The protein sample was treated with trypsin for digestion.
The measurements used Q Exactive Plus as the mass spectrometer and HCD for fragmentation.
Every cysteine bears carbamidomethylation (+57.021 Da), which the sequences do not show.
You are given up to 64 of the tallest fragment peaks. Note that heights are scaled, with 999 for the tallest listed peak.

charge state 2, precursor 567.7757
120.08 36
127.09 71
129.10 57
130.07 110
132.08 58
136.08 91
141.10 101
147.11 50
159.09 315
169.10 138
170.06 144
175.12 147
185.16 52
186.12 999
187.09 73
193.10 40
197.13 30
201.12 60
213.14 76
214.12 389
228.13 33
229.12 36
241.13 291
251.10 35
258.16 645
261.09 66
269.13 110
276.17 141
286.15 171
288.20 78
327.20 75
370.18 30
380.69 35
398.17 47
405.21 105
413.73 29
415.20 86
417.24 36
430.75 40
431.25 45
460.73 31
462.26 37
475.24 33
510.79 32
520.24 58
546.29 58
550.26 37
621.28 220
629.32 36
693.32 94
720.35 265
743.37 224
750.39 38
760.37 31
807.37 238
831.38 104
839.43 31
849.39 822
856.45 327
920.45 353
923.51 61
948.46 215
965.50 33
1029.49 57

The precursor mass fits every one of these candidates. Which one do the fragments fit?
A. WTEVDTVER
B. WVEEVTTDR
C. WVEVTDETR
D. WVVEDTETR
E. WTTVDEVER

Answer: C (WVEVTDETR).

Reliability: high
Ion assignments: 175.12: y1 | 276.17: y2 | 405.21: y3 | 520.24: y4 | 621.28: y5 | 720.35: y6 | 849.39: y7 | 948.46: y8 | 286.15: b2 | 415.20: b3 | 831.38: y7-H2O | 258.16: a2 | 159.09: W immonium
Probable second peptide in the scan: NVLNM[Oxidation]EELR (2+), giving 214.12: b2 | 288.20: y2 | 327.20: b3 | 417.24: y3 | 546.29: y4 | 693.32: y5 | 807.37: y6 | 920.45: y7